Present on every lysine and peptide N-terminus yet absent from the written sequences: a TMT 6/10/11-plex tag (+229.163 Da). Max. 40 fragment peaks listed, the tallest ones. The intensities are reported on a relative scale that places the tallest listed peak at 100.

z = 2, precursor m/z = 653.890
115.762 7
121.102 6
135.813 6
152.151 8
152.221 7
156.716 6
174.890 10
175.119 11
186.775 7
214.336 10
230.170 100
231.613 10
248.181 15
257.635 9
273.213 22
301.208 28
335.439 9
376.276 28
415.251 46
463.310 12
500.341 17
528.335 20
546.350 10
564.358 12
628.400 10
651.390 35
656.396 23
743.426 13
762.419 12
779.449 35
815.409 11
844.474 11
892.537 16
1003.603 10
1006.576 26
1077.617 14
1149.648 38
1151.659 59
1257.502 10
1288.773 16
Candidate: ANLQSTSK
Confidence: very strong, 99%
Not ruled out: none close
Modifications: only the fixed ones
Formula: C50[13C]8H101N13[15N]2O18
Explained intensity: 63%
Bonds covered: 7 of 7
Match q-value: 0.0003
Precursor neutral mass: 1305.765 Da
Residues the ladder does not order: none
Marked peaks:
230.170  tag ion
273.213  a1
301.208  b1
376.276  y1
415.251  b2
463.310  y2
500.341  a3
528.335  b3
546.350  y3-18
564.358  y3
628.400  a4
651.390  y4
656.396  b4
743.426  b5
762.419  y5-17
779.449  y5
844.474  b6
892.537  y6
1006.576  y7

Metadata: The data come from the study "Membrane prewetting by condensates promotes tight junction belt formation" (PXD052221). Organism(s): Canis lupus familiaris. Experimental condition: strain: MDCK-II. Digestion: trypsin. Spectra from Orbitrap Fusion Lumos.